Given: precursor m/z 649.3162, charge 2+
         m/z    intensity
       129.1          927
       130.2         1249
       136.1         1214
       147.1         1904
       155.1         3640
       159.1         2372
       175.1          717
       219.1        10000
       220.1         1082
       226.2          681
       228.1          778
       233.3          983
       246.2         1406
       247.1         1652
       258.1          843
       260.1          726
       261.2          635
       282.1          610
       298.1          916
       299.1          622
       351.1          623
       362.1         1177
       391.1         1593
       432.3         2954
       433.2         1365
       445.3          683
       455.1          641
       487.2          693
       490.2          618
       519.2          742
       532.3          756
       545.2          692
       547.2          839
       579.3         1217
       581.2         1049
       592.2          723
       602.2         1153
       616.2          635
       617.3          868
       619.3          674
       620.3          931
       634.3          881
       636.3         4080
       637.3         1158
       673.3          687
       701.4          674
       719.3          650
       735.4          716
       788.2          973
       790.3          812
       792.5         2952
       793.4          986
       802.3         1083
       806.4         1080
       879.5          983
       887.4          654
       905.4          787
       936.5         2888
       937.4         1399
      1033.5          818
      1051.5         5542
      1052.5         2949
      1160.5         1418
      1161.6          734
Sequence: M[Oxidation]VDGSGVGFWVK (high, 99%)
PTMs: oxidation on M1
Formula: C59H88N14O17S
Error: +0.5 ppm
Bonds covered: 10 of 11
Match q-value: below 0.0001
From protein: Cytochrome b6-f complex subunit PetP (Tery_1765, Q114P9)
Location: 37-48
Protein's organism: Trichodesmium erythraeum
Observed mass: 1296.618 Da
Stretches of unproven order: M1-V2
Peak identities: a2 = 219.1, y10 = 1051.5, y5 = 636.3, y3 = 432.3, y7 = 792.5, b10 = 1052.5, y9 = 936.5, Imm-W = 159.1, y1 = 147.1, b2 = 247.1, a4 = 391.1, y2 = 246.2, y9 isotope = 937.4, y1-NH3 = 130.2, y4 = 579.3, b3 = 362.1, y5 isotope = 637.3, y7 isotope = 793.4, y8 = 879.5, y1-H2O = 129.1, a7 = 634.3, y2-H2O = 228.1, y6 = 735.4, b6-H2O = 545.2, b8-H2O = 701.4, y5-NH3 = 619.3, b8 = 719.3

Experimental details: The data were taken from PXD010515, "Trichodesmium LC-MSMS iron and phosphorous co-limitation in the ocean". Organism(s): Trichodesmium erythraeum IMS101. Proteolysis: trypsin. Instrument used: Orbitrap Fusion. Fragment masses are of low resolution, good to about 0.5 m/z.